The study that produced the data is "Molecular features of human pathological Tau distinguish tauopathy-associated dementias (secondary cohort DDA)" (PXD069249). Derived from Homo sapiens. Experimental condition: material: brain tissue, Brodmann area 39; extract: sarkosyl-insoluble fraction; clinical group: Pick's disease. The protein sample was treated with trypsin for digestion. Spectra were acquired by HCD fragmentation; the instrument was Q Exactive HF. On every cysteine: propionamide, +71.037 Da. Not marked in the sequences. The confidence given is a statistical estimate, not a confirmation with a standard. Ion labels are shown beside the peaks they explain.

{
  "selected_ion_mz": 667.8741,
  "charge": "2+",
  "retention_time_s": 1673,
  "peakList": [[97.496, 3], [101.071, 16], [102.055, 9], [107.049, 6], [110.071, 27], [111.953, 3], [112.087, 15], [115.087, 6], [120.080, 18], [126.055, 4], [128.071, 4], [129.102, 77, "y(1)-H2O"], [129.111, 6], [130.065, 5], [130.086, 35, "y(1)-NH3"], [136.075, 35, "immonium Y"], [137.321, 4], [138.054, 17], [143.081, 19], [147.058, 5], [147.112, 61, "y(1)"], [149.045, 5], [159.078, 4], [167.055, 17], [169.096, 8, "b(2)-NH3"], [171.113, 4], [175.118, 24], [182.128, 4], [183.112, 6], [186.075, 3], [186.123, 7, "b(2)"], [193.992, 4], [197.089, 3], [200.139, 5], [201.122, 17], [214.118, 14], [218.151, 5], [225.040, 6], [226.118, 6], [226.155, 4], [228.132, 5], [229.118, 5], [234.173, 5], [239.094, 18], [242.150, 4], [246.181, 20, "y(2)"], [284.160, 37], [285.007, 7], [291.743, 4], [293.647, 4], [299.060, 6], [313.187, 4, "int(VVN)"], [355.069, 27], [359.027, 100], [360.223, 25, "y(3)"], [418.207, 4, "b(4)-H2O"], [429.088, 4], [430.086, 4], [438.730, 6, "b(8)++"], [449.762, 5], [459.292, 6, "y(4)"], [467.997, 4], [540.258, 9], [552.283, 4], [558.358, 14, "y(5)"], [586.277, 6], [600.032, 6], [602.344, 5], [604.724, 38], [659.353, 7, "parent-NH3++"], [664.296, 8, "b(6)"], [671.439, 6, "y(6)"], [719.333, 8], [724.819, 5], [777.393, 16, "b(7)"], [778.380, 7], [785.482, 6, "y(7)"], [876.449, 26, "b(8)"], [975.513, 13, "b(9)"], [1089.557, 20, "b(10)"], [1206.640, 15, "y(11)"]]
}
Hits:
1) KGSYNNIVVNVK | 99%
PTMs: none
Formula: C59H99N17O18
Matched intensity: 40%
Cleavages seen: 9 of 11
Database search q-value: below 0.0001
Protein: Laminin subunit alpha-2 (LAMA2, P24043)
Location: 2164-2175
Taxon: Homo sapiens
Precursor neutral mass: 1333.734 Da
Stretches of unproven order: S3-N5